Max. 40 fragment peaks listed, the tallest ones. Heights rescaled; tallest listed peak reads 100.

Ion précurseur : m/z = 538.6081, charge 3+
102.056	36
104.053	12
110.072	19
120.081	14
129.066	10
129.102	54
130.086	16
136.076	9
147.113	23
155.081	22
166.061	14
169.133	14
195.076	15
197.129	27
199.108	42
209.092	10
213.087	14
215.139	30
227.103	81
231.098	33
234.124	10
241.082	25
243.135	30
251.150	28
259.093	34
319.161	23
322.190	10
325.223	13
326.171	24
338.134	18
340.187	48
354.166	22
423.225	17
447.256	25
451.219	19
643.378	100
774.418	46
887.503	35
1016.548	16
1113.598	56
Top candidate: EEIEPEIMPVKGDK
Confidence in the match: 0.99
Calculated monoisotopic mass: 1612.8018 Da
Precursor mass error: +0.4 ppm
Cleavages seen: 9 of 13
Taxon: Bacillus subtilis
Observed mass: 1612.802 Da
Peaks accounted for: 147.113 = y_1 | 319.161 = y_3 | 447.256 = y_4 | 643.378 = y_6 | 322.190 = y_6^2+ | 774.418 = y_7 | 887.503 = y_8 | 1016.548 = y_9 | 1113.598 = y_10 | 259.093 = b_2 | 129.102 = y_1-H2O | 130.086 = y_1-NH3 | 241.082 = b_2-H2O | 354.166 = b_3-H2O | 102.056 = a_1 | 231.098 = a_2 | 169.133 = int PV-CO | 197.129 = int PV | 199.108 = int EP-CO | 209.092 = int EP-H2O | 215.139 = int EI-CO | 227.103 = int EP | 243.135 = int EI | 325.223 = int PVK | 340.187 = int IEP | 104.053 = M immonium

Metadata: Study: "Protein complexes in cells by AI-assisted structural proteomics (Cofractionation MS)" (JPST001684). The specimen is from Bacillus subtilis subsp. subtilis str. 168. The sample: strain: 168. Proteolytic enzyme: trypsin. The spectra were recorded on Q Exactive.